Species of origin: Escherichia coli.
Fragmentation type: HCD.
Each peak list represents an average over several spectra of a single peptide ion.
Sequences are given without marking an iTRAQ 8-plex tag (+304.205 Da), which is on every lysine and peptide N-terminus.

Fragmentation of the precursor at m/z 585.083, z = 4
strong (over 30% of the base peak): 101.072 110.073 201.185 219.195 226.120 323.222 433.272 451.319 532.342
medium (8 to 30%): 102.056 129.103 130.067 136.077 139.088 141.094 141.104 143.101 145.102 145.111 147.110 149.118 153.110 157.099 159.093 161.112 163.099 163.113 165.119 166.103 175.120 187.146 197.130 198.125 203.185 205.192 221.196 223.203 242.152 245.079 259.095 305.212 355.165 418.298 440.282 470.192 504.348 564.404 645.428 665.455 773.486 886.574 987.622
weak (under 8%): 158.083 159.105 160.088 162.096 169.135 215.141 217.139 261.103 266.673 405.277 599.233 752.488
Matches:
  QVIQLTPQEDESTLK (prob. 99%)
Molecular formula: C88[13C]14H173N25[15N]2O34
Explained intensity: 39%
Cleavages seen: 10 of 14
Protein's organism: Escherichia coli
Fragment assignments: immonium Q 101.072, immonium E 102.056, whole tag 305.212, internal PQE 355.165, a_1 405.277, b_1 433.272, y_1 451.319, internal PQED 470.192, a_2 504.348, b_2 532.342, y_2 564.404, internal PQEDE 599.233, b_3 645.428, y_3 665.455, y_4 752.488, b_4 773.486, b_5 886.574, b_6 987.622